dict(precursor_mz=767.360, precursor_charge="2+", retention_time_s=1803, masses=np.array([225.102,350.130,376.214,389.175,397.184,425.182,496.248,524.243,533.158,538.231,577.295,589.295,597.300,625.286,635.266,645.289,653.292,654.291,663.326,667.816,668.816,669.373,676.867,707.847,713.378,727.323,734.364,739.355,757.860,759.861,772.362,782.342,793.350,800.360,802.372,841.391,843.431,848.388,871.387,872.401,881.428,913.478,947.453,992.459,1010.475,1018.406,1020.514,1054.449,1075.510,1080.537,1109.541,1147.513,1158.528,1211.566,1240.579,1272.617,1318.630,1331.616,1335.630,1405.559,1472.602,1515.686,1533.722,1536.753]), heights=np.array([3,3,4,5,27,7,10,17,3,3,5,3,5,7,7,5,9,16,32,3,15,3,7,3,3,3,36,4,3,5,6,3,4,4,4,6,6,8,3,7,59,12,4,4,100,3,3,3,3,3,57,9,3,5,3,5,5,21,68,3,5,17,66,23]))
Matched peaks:
376.214: y(4)
663.326: y(7) +SAE
734.364: y(8) +A
881.428: y(9) +F
1010.475: y(10) +E
1109.541: y(11) +V
1272.617: y(12) +Y
425.182: b(4)
524.243: b(5) +V
653.292: b(6) +E
800.360: b(7) +F
871.387: b(8) +A
1158.528: b(11) +SAE
992.459: y(10)-H2O
782.342: b(7)-H2O
397.184: a(4)
772.362: a(7)
1533.722: prec
Matches:
1. GFGYVEFASAESAAK 99%
Modifications: none; Elemental formula: C70H100N16O23; Theoretical neutral mass: 1532.7147 Da; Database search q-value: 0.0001; Taxon: Periconia digitata; Neutral mass: 1532.705 Da; Residues the ladder does not order: G1-G3, S9-E11, S12-K15

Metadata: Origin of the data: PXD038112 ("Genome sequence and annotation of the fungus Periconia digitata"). The sample derives from Periconia digitata. Experimental condition: strain: Y3 (CNCM I-4278); material: mycelium. Enzymatic digestion was performed using trypsin. Source instrument: timsTOF Pro.